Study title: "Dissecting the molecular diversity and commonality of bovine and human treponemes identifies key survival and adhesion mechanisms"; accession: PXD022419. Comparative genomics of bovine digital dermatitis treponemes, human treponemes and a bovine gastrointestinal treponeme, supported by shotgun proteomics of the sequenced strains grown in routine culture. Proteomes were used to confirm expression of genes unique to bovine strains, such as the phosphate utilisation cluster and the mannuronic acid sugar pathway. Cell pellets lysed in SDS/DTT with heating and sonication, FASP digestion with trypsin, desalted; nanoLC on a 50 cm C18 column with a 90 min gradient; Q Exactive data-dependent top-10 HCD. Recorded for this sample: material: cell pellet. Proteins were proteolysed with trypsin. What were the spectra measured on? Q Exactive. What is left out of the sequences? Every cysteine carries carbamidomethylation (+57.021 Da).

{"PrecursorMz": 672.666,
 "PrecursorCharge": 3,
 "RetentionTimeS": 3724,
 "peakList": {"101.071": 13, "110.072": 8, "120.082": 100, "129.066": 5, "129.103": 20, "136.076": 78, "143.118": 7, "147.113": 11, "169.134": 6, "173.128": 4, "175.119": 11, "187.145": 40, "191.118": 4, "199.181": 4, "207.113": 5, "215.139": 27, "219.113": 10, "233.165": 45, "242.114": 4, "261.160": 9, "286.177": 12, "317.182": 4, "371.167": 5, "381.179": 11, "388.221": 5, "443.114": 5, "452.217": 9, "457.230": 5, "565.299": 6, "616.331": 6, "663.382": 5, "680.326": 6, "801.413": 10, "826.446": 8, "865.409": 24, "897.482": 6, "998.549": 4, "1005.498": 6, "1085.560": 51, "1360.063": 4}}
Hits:
* TLAFAQGADYLGQDLAM(+15.99)SK 90%
Theoretical neutral mass: 2014.9670 Da | Matched intensity: 66% | Protein match: glycerophosphodiester phosphodiesterase (glpQ, A0AAE6IW36) | Order not fixed by the main ion series: T1-L2, F4-L11, G12-Q13, M17-S18
Ions assigned: 147.113 [y1]; 381.179 [y3]; 452.217 [y4]; 565.299 [y5]; 680.326 [y6]; 865.409 [y8]; 215.139 [b2]; 286.177 [b3]; 129.103 [y1-H2O]; 317.182 [y3-CH4SO]; 388.221 [y4-CH4SO]; 616.331 [y6-CH4SO]; 801.413 [y8-CH4SO]; 187.145 [a2]; 129.066 [internal GA]; 191.118 [internal AF-CO]; 219.113 [internal AF]; 101.071 [imm(Q)]; 120.082 [imm(F)]; 136.076 [imm(Y)]